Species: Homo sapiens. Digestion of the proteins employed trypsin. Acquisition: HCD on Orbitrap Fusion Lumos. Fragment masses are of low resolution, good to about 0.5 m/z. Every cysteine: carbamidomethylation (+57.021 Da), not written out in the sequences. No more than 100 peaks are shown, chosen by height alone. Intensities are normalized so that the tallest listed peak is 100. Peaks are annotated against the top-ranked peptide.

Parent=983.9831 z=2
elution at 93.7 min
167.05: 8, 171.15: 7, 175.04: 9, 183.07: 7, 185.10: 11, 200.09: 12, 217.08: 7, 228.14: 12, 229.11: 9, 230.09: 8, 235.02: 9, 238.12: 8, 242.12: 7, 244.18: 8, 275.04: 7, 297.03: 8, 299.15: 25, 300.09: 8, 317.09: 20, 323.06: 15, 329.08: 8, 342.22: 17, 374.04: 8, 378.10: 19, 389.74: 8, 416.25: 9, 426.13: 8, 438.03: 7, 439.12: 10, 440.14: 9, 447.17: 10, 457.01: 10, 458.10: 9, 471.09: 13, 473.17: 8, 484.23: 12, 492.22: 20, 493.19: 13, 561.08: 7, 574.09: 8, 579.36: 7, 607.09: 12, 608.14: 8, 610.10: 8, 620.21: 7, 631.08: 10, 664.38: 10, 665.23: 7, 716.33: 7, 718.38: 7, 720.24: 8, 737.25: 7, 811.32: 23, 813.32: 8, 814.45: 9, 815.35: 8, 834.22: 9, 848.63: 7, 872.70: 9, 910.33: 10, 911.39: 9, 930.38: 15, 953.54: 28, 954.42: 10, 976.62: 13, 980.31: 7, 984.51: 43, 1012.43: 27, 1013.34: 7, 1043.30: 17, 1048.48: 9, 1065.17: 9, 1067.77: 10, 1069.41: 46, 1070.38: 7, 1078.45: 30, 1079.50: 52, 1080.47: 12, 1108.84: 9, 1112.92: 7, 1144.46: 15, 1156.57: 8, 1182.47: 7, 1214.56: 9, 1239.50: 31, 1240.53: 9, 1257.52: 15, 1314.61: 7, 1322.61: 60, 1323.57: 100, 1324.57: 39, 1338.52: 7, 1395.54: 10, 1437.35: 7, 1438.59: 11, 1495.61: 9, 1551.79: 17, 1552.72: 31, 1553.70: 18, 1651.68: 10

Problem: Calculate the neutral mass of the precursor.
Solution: The expression (m/z − 1.00728) × 2 evaluates to 1965.952 Da.

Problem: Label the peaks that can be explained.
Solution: 175.04 -> y1 +R; 492.22 -> y4 +FLG; 664.38 -> y6 +GD; 811.32 -> y7 +F; 910.33 -> y8 +V; 1078.45 -> y10 +PA; 1322.61 -> y12 +PF; 1551.79 -> y15 +GGD; 317.09 -> b3 +STQ; 416.25 -> b4 +V; 473.17 -> b5 +G; 1156.57 -> b12; 171.15 -> b2-H2O; 299.15 -> b3-H2O

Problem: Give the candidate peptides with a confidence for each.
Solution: STQVGGDPFPAVFGDFLGR
Confidence: secure

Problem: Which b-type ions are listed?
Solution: b3, b4, b5 and b12.

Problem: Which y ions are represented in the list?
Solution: y1, y4, y6, y7, y8, y10, y12 and y15.

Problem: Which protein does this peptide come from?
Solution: Filamin-C (FLNC, Q14315), residues 2210 to 2228.